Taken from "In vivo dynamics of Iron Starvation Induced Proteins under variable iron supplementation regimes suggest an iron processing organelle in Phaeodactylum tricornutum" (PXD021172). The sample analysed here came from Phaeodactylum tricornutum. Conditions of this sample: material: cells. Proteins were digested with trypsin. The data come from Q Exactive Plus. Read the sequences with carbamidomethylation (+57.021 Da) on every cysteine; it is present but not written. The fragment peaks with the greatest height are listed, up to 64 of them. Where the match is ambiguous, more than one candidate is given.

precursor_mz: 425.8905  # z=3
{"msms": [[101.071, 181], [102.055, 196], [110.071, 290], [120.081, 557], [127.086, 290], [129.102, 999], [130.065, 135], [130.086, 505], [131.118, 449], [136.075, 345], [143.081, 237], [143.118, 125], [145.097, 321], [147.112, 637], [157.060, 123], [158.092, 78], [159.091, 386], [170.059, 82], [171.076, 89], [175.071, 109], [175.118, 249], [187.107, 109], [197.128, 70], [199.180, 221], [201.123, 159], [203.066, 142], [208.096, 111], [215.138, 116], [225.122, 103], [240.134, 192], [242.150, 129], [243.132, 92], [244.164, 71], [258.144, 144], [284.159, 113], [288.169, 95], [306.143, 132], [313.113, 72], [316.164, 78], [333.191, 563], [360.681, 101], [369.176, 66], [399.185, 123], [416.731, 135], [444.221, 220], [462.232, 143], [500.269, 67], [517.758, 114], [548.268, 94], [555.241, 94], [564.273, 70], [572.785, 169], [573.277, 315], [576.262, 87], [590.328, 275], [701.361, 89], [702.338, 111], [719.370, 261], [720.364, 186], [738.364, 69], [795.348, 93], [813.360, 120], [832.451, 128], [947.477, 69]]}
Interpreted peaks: imm(Q) (101.071); imm(E) (102.055); y1-H2O (129.102); y1-NH3 (130.086); y1 (147.112); imm(W) (159.091); b2-NH3 (225.122); b2 (242.150); y2-NH3 (316.164); y2 (333.191); y6^2 (416.731); y3-H2O (444.221); y3 (462.232); internal-LEKE (500.269); y8^2 (517.758); y9-H2O^2 (572.785); y9-NH3^2 (573.277); y4 (590.328); y5-H2O (701.361); y5-NH3 (702.338); y5 (719.370); y6 (832.451); y7 (947.477)
Peptide call: LQSDLEKEWK (99%)
PTMs: none | Molecular formula: C57H90N14O19 | Monoisotopic mass: 1274.6507 Da | Error: -0.8 ppm | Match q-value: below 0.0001 | Protein's organism: Phaeodactylum tricornutum | Residues whose order the peaks leave open: L1-Q2